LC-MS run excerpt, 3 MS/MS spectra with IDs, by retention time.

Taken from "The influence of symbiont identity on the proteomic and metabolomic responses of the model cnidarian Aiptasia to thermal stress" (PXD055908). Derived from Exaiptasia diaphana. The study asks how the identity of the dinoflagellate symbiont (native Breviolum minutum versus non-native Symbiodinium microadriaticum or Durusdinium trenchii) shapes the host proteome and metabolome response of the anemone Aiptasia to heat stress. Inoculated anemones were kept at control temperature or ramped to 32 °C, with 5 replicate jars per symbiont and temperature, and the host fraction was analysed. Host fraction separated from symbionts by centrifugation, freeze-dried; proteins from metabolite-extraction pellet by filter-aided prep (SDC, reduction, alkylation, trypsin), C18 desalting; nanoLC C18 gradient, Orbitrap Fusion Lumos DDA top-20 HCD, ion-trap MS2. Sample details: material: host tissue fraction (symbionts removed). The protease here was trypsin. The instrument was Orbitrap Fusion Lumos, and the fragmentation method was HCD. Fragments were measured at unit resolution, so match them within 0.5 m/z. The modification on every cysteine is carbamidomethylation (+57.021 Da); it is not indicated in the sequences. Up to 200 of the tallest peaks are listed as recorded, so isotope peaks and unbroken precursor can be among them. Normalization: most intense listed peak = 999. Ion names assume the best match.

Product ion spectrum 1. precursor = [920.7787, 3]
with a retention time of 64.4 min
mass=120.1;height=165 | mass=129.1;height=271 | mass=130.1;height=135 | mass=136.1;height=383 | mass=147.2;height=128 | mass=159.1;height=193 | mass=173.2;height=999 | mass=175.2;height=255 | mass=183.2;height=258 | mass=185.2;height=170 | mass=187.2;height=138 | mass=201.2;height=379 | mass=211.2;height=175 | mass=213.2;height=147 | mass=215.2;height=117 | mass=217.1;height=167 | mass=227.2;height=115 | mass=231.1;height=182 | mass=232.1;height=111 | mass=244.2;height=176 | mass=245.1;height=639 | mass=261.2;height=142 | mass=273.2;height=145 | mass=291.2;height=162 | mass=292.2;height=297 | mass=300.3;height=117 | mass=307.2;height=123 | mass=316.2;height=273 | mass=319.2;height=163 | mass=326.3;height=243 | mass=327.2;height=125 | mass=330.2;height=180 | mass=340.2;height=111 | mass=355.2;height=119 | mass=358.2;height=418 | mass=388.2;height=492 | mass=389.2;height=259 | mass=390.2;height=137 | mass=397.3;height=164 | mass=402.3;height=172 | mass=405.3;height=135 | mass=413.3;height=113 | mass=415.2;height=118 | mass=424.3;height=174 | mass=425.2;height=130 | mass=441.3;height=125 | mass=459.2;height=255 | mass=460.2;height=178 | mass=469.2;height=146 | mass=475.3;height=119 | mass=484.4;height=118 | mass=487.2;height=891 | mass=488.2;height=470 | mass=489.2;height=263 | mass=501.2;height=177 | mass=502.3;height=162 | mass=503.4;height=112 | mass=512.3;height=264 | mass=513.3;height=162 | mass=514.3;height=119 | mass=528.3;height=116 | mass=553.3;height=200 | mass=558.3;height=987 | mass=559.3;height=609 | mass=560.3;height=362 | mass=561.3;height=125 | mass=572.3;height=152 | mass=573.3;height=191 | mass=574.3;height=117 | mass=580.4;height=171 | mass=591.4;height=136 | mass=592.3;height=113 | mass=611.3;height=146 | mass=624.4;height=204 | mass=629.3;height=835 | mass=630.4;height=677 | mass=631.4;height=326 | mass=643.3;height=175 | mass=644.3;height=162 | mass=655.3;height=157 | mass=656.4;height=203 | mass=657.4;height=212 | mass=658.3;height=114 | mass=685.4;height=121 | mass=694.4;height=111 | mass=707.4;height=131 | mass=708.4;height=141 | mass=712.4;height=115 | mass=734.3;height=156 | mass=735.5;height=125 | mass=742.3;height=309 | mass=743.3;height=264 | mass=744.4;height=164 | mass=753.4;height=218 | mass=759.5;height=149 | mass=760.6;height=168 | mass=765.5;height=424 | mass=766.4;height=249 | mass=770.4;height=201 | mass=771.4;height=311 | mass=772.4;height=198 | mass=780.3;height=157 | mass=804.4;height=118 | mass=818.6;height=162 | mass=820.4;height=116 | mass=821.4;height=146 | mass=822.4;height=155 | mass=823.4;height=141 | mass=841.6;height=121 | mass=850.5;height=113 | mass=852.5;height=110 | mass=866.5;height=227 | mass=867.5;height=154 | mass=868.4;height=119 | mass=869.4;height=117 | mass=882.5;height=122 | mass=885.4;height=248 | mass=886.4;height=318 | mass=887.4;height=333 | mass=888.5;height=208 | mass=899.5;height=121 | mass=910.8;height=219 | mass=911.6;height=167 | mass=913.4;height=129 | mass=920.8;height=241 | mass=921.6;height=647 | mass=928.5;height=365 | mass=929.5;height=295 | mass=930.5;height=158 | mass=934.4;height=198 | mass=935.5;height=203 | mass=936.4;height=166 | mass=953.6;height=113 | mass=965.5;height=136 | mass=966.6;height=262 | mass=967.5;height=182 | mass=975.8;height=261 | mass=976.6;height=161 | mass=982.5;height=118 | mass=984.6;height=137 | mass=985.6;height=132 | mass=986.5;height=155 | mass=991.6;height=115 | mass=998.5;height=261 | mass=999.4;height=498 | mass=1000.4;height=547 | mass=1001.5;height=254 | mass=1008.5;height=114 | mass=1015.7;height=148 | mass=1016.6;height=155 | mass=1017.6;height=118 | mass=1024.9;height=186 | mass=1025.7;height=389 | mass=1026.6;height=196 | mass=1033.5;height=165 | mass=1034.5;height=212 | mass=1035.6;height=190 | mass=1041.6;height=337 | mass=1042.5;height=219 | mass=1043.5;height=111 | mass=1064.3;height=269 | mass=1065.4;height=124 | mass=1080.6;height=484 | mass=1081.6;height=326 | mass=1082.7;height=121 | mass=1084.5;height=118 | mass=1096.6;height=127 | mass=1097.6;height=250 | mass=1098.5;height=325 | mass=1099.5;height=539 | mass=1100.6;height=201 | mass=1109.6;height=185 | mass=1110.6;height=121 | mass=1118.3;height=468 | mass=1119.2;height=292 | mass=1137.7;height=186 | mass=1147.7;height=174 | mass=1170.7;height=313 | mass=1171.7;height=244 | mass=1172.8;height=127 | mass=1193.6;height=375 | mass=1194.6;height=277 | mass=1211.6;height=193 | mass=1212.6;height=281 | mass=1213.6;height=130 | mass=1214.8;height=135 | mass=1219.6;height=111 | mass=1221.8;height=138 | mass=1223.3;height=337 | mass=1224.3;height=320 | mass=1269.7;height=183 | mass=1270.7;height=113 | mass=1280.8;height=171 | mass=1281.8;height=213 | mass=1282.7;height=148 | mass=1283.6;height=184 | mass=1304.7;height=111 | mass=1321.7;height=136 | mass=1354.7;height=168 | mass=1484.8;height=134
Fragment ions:
* 175.2 = y1
* 580.4 = y4
* 708.4 = y5
* 765.5 = y6
* 928.5 = y7
* 1041.6 = y8
* 1170.7 = y9
* 1269.7 = y10
* 818.6 = y13 2+
* 882.5 = y15 2+
* 975.8 = y17 2+
* 1118.3 = y19 2+
* 1223.3 = y21 2+
* 1280.8 = y22 2+
* 887.4 = y23 3+
* 201.2 = b2
* 316.2 = b3
* 413.3 = b4
* 712.4 = b6
* 998.5 = b18 2+
* 173.2 = a2
* 136.1 = immonium Y
* 159.1 = immonium W
* 766.4 = y6 13C
* 1042.5 = y8 13C
* 1171.7 = y9 13C
* 1270.7 = y10 13C
Ranked matches: {"TVDPLWVEGAGHNDVELYGQYLER": 0.99}
Formula: C124H182N32O40

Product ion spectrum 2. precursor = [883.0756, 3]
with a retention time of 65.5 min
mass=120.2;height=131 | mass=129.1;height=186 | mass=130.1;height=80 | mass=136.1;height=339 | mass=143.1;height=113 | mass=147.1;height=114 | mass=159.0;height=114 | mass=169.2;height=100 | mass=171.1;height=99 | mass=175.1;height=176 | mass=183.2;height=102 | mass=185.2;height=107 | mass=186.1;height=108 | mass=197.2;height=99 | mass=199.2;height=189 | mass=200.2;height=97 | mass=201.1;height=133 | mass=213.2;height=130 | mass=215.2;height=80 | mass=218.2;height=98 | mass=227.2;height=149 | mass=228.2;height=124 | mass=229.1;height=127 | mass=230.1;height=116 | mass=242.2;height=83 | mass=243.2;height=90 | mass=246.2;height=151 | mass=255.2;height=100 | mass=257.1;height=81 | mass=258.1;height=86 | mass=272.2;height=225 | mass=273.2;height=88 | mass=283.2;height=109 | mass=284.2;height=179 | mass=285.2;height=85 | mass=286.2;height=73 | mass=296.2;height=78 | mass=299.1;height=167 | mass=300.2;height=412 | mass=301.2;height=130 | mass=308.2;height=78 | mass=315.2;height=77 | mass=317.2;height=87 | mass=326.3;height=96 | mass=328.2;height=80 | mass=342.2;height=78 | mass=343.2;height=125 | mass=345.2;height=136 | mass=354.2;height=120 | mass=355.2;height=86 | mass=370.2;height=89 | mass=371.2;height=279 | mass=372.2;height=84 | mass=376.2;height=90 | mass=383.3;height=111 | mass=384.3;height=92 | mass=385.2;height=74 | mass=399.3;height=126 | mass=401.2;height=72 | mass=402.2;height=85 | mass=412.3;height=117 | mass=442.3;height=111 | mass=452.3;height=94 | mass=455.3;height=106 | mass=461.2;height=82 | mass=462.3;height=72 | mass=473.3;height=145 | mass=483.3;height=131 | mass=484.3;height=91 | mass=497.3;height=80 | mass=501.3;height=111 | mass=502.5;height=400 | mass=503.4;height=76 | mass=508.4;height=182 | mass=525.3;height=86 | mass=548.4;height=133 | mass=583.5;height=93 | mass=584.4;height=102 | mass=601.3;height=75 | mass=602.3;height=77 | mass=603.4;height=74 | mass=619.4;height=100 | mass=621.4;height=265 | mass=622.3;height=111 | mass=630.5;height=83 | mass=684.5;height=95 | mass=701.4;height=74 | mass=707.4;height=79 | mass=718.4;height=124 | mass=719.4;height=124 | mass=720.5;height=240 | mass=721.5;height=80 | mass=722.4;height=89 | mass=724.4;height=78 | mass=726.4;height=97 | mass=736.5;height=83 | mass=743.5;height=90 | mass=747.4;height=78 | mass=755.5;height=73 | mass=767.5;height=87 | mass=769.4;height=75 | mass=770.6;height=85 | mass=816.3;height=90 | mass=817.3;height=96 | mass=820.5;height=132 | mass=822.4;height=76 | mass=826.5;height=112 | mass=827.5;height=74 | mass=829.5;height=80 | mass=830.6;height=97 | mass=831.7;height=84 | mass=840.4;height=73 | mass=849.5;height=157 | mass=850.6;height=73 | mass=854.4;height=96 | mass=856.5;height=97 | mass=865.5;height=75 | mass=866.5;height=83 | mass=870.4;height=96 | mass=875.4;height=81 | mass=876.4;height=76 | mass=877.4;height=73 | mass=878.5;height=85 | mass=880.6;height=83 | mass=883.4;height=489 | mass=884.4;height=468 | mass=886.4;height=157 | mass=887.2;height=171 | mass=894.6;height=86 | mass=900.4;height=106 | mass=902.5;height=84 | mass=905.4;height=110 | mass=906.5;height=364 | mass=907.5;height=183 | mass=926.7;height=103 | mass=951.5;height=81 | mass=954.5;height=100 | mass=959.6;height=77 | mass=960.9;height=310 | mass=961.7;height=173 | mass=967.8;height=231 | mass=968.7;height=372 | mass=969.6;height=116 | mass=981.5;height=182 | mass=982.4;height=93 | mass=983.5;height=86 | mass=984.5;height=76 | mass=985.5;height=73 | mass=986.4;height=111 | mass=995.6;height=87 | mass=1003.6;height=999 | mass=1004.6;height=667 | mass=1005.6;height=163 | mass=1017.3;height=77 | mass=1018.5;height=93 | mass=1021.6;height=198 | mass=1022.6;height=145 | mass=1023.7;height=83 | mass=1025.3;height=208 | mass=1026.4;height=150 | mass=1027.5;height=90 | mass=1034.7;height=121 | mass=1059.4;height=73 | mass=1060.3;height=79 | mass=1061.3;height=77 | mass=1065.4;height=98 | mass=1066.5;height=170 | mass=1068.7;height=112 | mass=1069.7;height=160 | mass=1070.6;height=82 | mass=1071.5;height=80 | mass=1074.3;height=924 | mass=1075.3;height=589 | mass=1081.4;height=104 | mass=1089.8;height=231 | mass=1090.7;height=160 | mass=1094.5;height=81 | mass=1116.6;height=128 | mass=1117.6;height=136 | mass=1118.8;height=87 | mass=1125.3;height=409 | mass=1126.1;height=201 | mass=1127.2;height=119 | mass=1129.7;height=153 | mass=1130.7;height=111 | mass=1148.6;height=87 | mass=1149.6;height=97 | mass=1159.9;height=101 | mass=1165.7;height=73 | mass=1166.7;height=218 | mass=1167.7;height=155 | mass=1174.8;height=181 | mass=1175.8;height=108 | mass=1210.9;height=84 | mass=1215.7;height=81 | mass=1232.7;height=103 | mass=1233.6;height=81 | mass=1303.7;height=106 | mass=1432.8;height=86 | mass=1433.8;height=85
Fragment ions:
* 147.1 = y1
* 218.2 = y2
* 317.2 = y3
* 461.2 = y5
* 548.4 = y6
* 826.5 = y8
* 954.5 = y9
* 1232.7 = y11
* 1303.7 = y12
* 1432.8 = y13
* 880.6 = y16 2+
* 1089.8 = y20 2+
* 1125.3 = y21 2+
* 1174.8 = y22 2+
* 229.1 = b4
* 300.2 = b5
* 399.3 = b6
* 1017.3 = b12
* 1215.7 = b25 2+ or b14
* 120.2 = immonium F
* 136.1 = immonium Y
* 827.5 = y8 13C
* 1233.6 = y11 13C
* 1433.8 = y13 13C
Ranked matches: {"GGGGAVAEDSSEVVEAYDKFMSGSVAK": 0.99}
Formula: C112H175N29O43S

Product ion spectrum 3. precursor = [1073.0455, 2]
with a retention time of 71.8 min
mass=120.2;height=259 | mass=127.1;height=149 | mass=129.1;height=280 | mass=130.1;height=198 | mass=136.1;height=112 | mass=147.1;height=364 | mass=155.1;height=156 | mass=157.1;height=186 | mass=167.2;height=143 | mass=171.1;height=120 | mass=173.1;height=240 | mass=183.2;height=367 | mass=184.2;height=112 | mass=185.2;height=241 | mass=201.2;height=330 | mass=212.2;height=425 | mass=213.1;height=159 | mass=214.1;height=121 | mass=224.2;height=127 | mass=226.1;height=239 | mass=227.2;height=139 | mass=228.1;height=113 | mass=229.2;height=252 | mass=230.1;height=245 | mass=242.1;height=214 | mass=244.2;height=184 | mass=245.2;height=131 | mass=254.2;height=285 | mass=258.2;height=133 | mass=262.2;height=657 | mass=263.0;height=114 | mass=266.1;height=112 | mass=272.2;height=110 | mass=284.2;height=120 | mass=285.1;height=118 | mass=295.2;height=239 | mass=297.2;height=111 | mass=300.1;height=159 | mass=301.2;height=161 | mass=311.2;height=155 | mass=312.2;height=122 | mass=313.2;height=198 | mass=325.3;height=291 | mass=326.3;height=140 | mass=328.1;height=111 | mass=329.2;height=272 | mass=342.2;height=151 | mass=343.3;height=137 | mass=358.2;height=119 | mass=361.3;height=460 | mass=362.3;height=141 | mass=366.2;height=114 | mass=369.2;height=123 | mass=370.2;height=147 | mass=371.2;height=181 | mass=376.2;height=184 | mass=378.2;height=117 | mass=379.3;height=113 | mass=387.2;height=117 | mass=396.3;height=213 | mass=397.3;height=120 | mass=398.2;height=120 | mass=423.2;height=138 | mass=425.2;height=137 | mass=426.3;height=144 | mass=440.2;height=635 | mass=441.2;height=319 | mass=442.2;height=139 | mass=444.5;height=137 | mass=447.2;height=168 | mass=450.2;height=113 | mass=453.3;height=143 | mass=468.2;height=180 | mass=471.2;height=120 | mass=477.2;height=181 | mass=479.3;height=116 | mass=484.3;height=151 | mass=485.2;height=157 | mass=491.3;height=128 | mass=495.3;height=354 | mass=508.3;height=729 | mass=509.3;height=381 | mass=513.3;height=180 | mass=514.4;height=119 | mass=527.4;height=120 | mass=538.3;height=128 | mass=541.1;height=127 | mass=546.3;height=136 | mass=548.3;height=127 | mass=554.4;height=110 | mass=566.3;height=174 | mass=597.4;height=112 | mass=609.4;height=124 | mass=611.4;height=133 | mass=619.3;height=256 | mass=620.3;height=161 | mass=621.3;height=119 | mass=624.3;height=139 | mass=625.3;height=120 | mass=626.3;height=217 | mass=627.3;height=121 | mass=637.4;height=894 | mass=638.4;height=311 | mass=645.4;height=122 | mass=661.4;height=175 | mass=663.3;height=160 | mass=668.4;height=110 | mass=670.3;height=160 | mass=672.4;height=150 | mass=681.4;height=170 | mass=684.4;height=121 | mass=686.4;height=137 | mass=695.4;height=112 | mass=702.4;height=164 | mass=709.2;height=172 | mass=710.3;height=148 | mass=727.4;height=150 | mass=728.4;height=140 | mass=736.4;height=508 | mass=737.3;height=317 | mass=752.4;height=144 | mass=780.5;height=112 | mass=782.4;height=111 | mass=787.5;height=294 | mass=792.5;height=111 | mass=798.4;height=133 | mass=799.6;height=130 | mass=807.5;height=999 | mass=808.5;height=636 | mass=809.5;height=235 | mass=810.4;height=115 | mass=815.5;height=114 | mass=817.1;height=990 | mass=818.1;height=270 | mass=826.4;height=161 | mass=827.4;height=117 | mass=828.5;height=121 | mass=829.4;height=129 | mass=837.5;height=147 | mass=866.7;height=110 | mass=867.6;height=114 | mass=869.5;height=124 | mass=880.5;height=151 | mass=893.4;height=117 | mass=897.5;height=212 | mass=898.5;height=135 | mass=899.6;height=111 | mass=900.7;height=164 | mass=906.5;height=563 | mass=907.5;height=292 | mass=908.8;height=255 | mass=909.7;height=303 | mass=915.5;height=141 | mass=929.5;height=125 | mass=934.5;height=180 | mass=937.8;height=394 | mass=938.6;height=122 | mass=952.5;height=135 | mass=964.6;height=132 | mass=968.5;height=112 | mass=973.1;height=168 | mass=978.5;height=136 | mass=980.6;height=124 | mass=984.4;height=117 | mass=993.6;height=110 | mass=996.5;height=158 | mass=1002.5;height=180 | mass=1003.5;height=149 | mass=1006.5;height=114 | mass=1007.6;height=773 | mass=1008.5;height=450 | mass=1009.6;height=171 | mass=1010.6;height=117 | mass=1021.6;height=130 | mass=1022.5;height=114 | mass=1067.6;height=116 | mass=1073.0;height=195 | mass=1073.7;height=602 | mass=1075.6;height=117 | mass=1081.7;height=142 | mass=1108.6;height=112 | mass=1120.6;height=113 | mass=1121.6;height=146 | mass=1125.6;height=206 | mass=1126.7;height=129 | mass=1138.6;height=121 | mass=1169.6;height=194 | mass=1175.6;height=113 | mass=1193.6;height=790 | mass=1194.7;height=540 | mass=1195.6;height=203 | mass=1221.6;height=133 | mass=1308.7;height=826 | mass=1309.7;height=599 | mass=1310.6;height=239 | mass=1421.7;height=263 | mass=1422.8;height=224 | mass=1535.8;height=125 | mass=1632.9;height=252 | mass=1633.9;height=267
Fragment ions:
* 147.1 = y1
* 262.2 = y2
* 361.3 = y3
* 508.3 = y4
* 637.4 = y5
* 736.4 = y6
* 807.5 = y7
* 906.5 = y8
* 1007.6 = y9
* 1193.6 = y10
* 1308.7 = y11
* 1421.7 = y12
* 1535.8 = y13
* 1632.9 = y14
* 817.1 = y14 2+
* 937.8 = y17 2+
* 201.2 = b2
* 272.2 = b3
* 329.2 = b4
* 426.3 = b5
* 513.3 = b6
* 837.5 = b9
* 952.5 = b10
* 1138.6 = b11
* 129.1 = y1-H2O
* 491.3 = y4-NH3
* 183.2 = b2-H2O
* 254.2 = b3-H2O
* 311.2 = b4-H2O
* 495.3 = b6-H2O
* 934.5 = b10-H2O
* 1221.6 = b12-H2O
* 173.1 = a2
* 301.2 = a4
* 244.2 = a3 or y2-H2O
* 120.2 = immonium F
* 362.3 = y3 13C
* 638.4 = y5 13C
* 737.3 = y6 13C
* 808.5 = y7 13C
* 907.5 = y8 13C
* 1008.5 = y9 13C
* 1194.7 = y10 13C
* 1309.7 = y11 13C
* 1422.8 = y12 13C
* 1633.9 = y14 13C
Ranked matches: {"VTAGPSPNLDWTVAVEFVDK": 0.99}
Formula: C98H149N23O31